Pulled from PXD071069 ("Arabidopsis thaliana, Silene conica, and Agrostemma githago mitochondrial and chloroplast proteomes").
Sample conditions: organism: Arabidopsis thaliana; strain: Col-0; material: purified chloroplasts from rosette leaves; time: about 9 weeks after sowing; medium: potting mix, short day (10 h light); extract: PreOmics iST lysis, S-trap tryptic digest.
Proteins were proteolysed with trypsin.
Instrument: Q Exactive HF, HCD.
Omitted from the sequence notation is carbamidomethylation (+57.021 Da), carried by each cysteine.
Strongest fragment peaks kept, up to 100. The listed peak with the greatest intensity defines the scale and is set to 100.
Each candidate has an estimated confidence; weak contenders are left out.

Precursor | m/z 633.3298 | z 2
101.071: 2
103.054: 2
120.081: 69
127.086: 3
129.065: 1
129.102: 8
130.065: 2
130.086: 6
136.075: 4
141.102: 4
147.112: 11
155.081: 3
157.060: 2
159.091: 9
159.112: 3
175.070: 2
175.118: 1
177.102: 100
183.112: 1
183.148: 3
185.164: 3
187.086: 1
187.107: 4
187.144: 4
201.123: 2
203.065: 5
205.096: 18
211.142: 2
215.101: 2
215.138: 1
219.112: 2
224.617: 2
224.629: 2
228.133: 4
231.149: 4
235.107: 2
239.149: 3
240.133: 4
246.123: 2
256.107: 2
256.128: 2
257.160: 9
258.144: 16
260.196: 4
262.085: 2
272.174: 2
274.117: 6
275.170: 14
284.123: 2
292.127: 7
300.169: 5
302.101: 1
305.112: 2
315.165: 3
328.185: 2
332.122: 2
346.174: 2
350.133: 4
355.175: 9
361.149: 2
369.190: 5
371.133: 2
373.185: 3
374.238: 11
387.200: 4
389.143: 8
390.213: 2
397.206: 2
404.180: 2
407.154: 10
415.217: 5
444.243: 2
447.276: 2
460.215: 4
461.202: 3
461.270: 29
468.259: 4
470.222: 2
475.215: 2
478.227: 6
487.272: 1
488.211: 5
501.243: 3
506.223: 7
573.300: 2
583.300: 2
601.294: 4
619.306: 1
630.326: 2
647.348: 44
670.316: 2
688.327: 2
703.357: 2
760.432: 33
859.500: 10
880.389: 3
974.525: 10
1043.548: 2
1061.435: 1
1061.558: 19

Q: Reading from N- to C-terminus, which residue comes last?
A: Lysine, symbol K.

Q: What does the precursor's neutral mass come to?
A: Applying (m/z − 1.00728) × 2 yields 1264.645 Da.

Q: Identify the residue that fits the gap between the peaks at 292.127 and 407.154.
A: Between the peaks lies a gap of 115.027, matching aspartate (D), for which the residue mass is 115.027.

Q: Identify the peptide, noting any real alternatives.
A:
* GFSDVIWSVQK [99%]

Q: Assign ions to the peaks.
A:
101.071: immonium Q
120.081: immonium F
129.102: y1-18
130.086: y1-17
147.112: y1
159.091: immonium W
159.112: SV-28 internal
175.070: SD-28 internal
177.102: a2
187.086: b2-18
187.107: SV internal
203.065: SD internal
205.096: b2
215.101: DV internal
228.133: VQ internal
235.107: FS internal
257.160: y2-18
258.144: y2-17
272.174: IW-28 internal
274.117: b3-18
275.170: y2
292.127: b3
300.169: IW internal
315.165: SVQ internal
328.185: DVI internal
332.122: FSD-18 internal
350.133: FSD internal
355.175: WSV-18 internal
369.190: IWS-18 internal
373.185: WSV internal
374.238: y3
387.200: IWS internal
389.143: b4-18
407.154: b4
415.217: SDVI internal
444.243: y4-17
461.270: y4
478.227: a5
488.211: b5-18
501.243: WSVQ internal
506.223: b5
601.294: b6-18
619.306: b6
630.326: y5-17
647.348: y5
760.432: y6
859.500: y7
974.525: y8
1043.548: y9-18
1061.558: y9

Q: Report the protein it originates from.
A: Aldose 1-epimerase (T23J7.130, Q9STT3, Arabidopsis thaliana), residues 124 to 134 (not unique: other genes encoding it, 2).

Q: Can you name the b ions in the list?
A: b2, b3, b4, b5 and b6.